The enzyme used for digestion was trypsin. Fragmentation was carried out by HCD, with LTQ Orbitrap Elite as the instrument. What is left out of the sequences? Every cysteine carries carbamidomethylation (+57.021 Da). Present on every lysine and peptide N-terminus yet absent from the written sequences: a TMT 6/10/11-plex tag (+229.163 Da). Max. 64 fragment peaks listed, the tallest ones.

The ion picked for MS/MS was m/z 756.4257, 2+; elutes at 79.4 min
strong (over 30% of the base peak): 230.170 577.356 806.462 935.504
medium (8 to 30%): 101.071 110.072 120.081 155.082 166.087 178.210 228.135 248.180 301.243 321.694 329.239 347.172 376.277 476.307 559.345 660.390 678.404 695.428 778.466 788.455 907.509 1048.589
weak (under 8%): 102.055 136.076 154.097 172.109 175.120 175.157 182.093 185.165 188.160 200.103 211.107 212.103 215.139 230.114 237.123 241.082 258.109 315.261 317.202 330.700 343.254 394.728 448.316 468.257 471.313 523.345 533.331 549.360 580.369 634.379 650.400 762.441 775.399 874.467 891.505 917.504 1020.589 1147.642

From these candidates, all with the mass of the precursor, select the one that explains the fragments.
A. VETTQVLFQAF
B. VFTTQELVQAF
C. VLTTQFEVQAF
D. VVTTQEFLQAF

B, peptide VFTTQELVQAF.

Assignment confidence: fairly confident, 90%
Peak labels:
101.07  imm Q
102.06  imm E
120.08  imm F
166.09  y1
172.11  internal QA-CO
200.10  internal QA
212.10  internal TQ-H2O
228.14  internal VQ
230.11  internal TQ
230.17  cleaved tag
237.12  y2
258.11  internal QE
301.24  a1
329.24  b1
347.17  y3-H2O
448.32  a2
476.31  b2
549.36  a3
559.35  b3-H2O
577.36  b3
660.39  b4-H2O
678.40  b4
778.47  a5
788.46  b5-H2O
806.46  b5
907.51  a6
935.50  b6
1020.59  a7
1048.59  b7